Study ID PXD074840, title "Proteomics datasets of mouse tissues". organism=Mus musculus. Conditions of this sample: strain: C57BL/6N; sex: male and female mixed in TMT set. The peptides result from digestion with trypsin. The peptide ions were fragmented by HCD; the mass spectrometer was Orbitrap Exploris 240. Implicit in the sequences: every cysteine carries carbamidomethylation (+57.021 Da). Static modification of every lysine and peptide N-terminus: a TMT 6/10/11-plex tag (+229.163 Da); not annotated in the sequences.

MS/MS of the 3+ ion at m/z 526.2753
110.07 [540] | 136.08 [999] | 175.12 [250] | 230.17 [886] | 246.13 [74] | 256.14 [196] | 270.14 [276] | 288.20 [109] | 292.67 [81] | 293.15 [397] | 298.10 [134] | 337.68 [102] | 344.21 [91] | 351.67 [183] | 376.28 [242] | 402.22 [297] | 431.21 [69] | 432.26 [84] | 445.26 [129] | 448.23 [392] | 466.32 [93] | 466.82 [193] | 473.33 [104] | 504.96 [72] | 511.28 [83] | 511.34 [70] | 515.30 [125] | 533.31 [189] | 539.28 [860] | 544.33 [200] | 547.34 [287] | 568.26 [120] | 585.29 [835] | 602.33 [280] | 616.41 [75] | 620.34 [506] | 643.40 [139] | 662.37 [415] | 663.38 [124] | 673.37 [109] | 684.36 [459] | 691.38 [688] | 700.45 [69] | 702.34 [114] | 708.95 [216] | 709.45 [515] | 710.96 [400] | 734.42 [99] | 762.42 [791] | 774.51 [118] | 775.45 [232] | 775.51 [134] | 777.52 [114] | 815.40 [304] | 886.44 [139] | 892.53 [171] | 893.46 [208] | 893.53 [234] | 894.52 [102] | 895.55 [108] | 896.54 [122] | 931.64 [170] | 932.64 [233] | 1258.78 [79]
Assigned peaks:
110.07 → immonium H
175.12 → y1
230.17 → intact tag
288.20 → y2
293.15 → y4^2
298.10 → internal HC
431.21 → y3-17
432.26 → b2
448.23 → y3
515.30 → b3-18
533.31 → b3
568.26 → y4-17
585.29 → y4
602.33 → b4-18
620.34 → b4
673.37 → b5-18
684.36 → y5
691.38 → b5
734.42 → a6
762.42 → b6
815.40 → y6
886.44 → y7
893.46 → b7
Interpretation: TTTSAAMVHCLR
Estimated probability: 99%
Lower-ranked matches: -
Mods: only the fixed ones; Elemental formula: C62[13C]4H114N19[15N]O20S2; Monoisotopic mass: 1575.8064 Da; Precursor error: -1.5 ppm; Matched intensity: 48%; Bond coverage: 10 of 11; Measured neutral mass: 1575.804 Da; Stretches of unproven order: T1-T2